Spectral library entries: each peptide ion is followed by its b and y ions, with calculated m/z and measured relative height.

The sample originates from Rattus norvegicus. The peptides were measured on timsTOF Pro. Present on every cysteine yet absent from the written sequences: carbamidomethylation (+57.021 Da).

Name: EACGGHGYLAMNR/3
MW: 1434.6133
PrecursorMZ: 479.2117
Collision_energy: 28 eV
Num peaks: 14
420.20 82 y3+
481.24 55 y8++
491.24 100 y4+
509.75 31 y9++
538.26 65 y10++
604.32 53 y5+
612.22 47 b6+
618.27 55 y11++
653.79 61 y12++
669.24 26 b7+
767.39 25 y6+
824.41 55 y7+
832.30 41 b8+
1018.49 65 y9+

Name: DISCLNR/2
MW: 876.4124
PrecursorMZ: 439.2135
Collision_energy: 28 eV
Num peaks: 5
289.16 14 y2+
402.25 49 y3+
562.28 32 y4+
649.31 100 y5+
762.39 48 y6+

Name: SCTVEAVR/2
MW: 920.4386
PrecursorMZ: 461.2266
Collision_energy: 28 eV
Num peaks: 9
248.07 24 b2+
274.19 28 y2+
345.22 28 y3+
349.12 24 b3+
474.27 53 y4+
573.34 50 y5+
577.23 23 b5+
674.38 100 y6+
834.41 17 y7+

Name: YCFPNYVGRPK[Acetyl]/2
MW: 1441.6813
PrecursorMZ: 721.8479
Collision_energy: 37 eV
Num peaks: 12
286.18 61 y2+
324.10 91 b2+
442.28 42 y3+
471.17 59 b3+
499.30 80 y4+
598.37 85 y5+
761.43 35 y6+
845.33 30 b6+
875.47 46 y7+
944.40 67 b7+
972.53 100 y8+
1119.59 37 y9+

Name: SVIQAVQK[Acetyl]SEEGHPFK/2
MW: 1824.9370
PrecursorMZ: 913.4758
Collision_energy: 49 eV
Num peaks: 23
187.11 100 b2+
294.18 44 y2+
300.19 56 b3+
391.23 93 y3+
428.25 44 b4+
499.29 73 b5+
528.29 38 y4+
585.31 33 y5+
598.36 53 b6+
714.36 33 y6+
726.41 19 b7+
843.40 32 y7+
896.52 48 b8+
930.43 45 y8+
983.55 25 b9+
1100.54 15 y9+
1228.60 48 y10+
1241.64 13 b11+
1298.66 18 b12+
1327.66 32 y11+
1398.70 13 y12+
1435.72 34 b13+
1526.76 24 y13+

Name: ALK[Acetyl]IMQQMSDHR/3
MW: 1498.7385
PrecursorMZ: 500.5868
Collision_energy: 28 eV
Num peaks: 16
312.18 56 y2+
355.23 70 b3+
427.20 19 y3+
468.32 47 b4+
514.24 91 y4+
516.72 51 y8++
573.26 44 y9++
599.36 37 b5+
645.28 100 y5+
658.32 53 y10++
727.42 51 b6+
773.34 33 y6+
855.48 19 b7+
901.39 40 y7+
1032.43 48 y8+
1145.52 6 y9+